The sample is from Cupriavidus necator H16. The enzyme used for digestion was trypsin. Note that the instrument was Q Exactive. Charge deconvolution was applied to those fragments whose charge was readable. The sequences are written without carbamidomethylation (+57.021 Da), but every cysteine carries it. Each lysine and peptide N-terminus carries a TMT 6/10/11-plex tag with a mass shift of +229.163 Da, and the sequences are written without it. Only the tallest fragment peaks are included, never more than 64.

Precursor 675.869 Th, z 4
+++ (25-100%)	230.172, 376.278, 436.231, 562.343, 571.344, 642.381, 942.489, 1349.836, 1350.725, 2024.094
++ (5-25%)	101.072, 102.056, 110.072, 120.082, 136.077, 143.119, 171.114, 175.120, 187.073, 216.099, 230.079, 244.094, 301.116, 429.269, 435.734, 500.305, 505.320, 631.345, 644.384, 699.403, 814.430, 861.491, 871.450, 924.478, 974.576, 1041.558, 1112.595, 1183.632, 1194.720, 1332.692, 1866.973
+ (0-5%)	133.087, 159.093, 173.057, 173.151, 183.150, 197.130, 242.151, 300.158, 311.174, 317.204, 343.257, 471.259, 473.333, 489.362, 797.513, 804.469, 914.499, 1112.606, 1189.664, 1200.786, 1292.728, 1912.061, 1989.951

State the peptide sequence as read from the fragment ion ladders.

Precursor record: m/z 675.869 | charge 4+ | neutral mass 2699.447 Da.

y series, read from the C-terminus, starting from water plus a proton (19.018):
y1 376.278: +357.260 = K(+229.16)
y2 505.320: +129.042 = E
y3 562.343: +57.023 = G
y5 804.469: +242.126 = a gap (could be E + L/I, in either order)
y6 861.491: +57.022 = G
y7 974.576: +113.085 = L/I
y9 1189.664: +215.088 = a gap (could be N + T, or Q + S, in either order)
MH+ exceeds the last y ion by 1510.79, corresponding to residues not identified by this step

The b ladder begins at 1.007 (a proton) and is read from the N-terminus:
b(n) 429.269: +428.262 = a gap (could be A + Q, after taking off the terminal +229.16, in either order)
b(n) 500.305: +71.036 = A
b(n) 571.344: +71.039 = A
b(n) 642.381: +71.037 = A
b(n) 699.403: +57.022 = G
b(n) 814.430: +115.027 = a gap consistent with D
b(n) 871.450: +57.020 = G
b(n) 942.489: +71.039 = A
b(n) 1041.558: +99.069 = V
b(n) 1112.595: +71.037 = A
b(n) 1183.632: +71.037 = A

Across the two ladders, b 1183.632 to the complement of y 1189.664: 328.17 = residues not identified by this step

Result: [428.262 Da]AAAG[115.027 Da]GAVAA[328.17 Da][215.088 Da]LG[242.126 Da]GEK, incomplete where a mass is shown. L is written for L/I.

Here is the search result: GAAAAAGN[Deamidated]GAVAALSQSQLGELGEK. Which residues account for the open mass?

- [TMT6plex]-GAA: calculated 428.259, observed 428.262
- N[Deamidated]: calculated 115.027, observed 115.027
- LSQ: calculated 328.175, observed 328.17
- SQ: calculated 215.091, observed 215.088
- EL: calculated 242.127, observed 242.126
The peptide's calculated mass is 2699.450 Da.

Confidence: 0.99
Annotation: imm Q 101.072 | imm E 102.056 | int AV-CO 143.119 | int AV 171.114 | int GN[Deamidated] 173.057 | int GE 187.073 | int SQ 216.099 | int GN[Deamidated]G 230.079 | whole tag 230.172 | int QL 242.151 | int AGN[Deamidated] 244.094 | int LGE 300.158 | int AGN[Deamidated]G 301.116 | y1 376.278 | b3 429.269 | b4 500.305 | y2 505.320 | y3 562.343 | b5 571.344 | b6 642.381 | b7 699.403 | y5 804.469 | b8 814.430 | y6 861.491 | b9 871.450 | a10 914.499 | b10-H2O 924.478 | b10 942.489 | y7 974.576 | b11 1041.558 | b12 1112.595 | b13 1183.632 | y9 1189.664